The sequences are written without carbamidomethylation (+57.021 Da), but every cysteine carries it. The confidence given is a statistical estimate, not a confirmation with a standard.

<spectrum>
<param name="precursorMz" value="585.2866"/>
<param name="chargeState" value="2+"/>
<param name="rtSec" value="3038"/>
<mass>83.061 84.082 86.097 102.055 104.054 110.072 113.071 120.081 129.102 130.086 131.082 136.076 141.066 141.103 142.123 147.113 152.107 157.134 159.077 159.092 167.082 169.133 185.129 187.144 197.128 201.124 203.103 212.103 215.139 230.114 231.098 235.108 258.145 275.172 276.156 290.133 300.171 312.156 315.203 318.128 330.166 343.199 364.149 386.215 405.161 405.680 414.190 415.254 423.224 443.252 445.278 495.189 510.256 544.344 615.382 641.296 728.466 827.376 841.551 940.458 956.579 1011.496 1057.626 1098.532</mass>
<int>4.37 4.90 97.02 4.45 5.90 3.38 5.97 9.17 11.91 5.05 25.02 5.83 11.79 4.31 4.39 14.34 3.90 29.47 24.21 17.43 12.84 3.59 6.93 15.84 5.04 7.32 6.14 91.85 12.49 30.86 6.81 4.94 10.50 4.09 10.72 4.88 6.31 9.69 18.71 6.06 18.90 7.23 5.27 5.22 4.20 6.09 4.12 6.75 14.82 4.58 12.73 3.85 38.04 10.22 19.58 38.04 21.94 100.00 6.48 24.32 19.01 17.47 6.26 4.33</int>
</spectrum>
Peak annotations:
147.113,y1 +K
276.156,y2 +E
423.224,y3 +F
510.256,y4 +S
641.296,y5 +M
827.376,y6 +W
414.190,y6^2
940.458,y7 +I
1011.496,y8 +A
1098.532,y9 +S
159.077,b2 +AS
230.114,b3 +A
343.199,b4 +I
129.102,y1-18
130.086,y1-17
258.145,y2-18
405.680,y6-17^2
141.066,b2-18
212.103,b3-18
131.082,a2
315.203,a4
157.134,int(AI-28)
185.129,int(AI)
235.108,int(SF)
290.133,int(WM-28)
300.171,int(IW)
318.128,int(WM)
364.149,int(SFE)
405.161,int(WMS)
495.189,int(MSFE)
84.082,Imm-K-17
86.097,Imm-L/I
102.055,Imm-E
104.054,Imm-M
120.081,Imm-F
159.092,Imm-W
ID: ASAIWMSFEK
Certainty: 0.99
Competing matches: none
Modifications: none
Chemical formula: C54H80N12O15S
Matched intensity: 74%
Bonds covered: 9 of 9
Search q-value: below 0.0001
From protein: Signal peptidase I (lepB, A0A6L9JRV7)
Species: Photorhabdus laumondii
Order taken from the database: none
Likely co-fragmented peptide: LTDILAVGLQK (2+, m/z 585.86): b2 215.139, y2 275.172, b3 330.166, b4 443.252, y4 445.278, y5 544.344, y6 615.382, y7 728.466, y8 841.551, y9 956.579, y10 1057.626

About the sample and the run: Taxonomy: Photorhabdus laumondii. Digestion: trypsin. The peptides were measured on Q Exactive.